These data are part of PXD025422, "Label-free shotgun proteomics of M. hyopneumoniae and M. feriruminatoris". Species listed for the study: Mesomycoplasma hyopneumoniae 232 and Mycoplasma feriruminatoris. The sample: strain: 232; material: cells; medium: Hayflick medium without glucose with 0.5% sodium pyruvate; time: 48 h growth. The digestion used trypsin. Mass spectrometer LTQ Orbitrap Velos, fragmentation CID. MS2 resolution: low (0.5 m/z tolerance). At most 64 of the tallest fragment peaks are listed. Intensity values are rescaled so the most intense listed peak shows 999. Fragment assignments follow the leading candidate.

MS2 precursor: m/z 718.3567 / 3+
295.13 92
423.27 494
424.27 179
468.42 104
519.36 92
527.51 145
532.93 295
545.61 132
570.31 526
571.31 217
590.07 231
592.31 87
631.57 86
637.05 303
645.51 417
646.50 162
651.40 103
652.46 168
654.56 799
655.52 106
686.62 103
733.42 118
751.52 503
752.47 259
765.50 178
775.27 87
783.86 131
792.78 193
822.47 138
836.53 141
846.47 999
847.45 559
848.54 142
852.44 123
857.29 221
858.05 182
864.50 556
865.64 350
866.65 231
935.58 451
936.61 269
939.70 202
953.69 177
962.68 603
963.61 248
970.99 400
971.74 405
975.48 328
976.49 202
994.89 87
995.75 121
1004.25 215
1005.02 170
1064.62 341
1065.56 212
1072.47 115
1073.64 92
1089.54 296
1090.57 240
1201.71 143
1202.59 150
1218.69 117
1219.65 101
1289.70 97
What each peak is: y3 +FEK at 423.27 | y4 +F at 570.31 | y6 +EF at 846.47 | y7 +E at 975.48 | y8 +N at 1089.54 | y9 +E at 1218.69 | y10 2+ +A at 645.51 | y16 2+ at 970.99 | b6 at 652.46 | b8 +VL at 864.50 | b9 +A at 935.58 | b9 2+ at 468.42 | b10 +E at 1064.62 | b10 2+ at 532.93 | b11 2+ +N at 590.07 | b12 2+ +E at 654.56 | b16 2+ at 939.70 | b17 2+ +E at 1004.25 | y8-NH3 at 1072.47 | b7-H2O at 733.42 | a8 at 836.53 | y12 2+ or b7 at 751.52 | y10 or b12-H2O at 1289.70 | y3 isotope at 424.27 | y4 isotope at 571.31 | y6 isotope at 847.45 | b8 isotope at 865.64 | b9 isotope at 936.61 | y7 isotope at 976.49 | b10 isotope at 1065.56 | y8-NH3 isotope at 1073.64 | y8 isotope at 1090.57 | y9 isotope at 1219.65
Best candidate: VISNHTVLAENEEFFFEK
How sure: confident
Alternatives: none found
Mods: none; Molecular formula: C99H145N23O31; Monoisotopic mass: 2152.0477 Da; Cleavages seen: 11 of 17; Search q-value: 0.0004; Organism: Mesomycoplasma hyopneumoniae